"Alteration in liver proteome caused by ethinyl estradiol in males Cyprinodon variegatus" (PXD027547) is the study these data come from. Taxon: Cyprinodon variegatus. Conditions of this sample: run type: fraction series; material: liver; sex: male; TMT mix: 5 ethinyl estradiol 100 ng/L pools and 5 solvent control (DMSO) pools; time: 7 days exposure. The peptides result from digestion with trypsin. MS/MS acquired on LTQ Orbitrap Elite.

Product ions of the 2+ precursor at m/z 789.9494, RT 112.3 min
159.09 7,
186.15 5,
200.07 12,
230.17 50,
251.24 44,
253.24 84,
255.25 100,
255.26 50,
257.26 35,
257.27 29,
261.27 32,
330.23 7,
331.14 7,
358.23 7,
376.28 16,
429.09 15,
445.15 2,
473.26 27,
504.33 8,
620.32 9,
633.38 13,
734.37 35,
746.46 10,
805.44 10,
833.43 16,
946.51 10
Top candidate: [TMT6plex]-QDFNVLEQK[TMT6plex]
Assignment confidence: 0.99
Chemical formula: C65[13C]8H117N15[15N]2O21
Calculated monoisotopic mass: 1577.8819 Da
Mass error: +1.5 ppm
Bond coverage: 8 of 8
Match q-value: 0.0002
Residues the ladder does not order: none
Peak annotations:
159.09 7 "unknown",
186.15 5 "unknown",
200.07 12 "unknown",
230.17 50 "cleaved tag",
251.24 44 "unknown",
253.24 84 "unknown",
255.25 100 "unknown",
255.26 50 "unknown",
257.26 35 "unknown",
257.27 29 "unknown",
261.27 32 "unknown",
330.23 7 "a1",
331.14 7 "unknown",
358.23 7 "b1",
376.28 16 "y1",
429.09 15 "unknown",
445.15 2 "unknown",
473.26 27 "b2",
504.33 8 "y2",
620.32 9 "b3",
633.38 13 "y3",
734.37 35 "b4",
746.46 10 "y4",
805.44 10 "a5",
833.43 16 "b5",
946.51 10 "b6"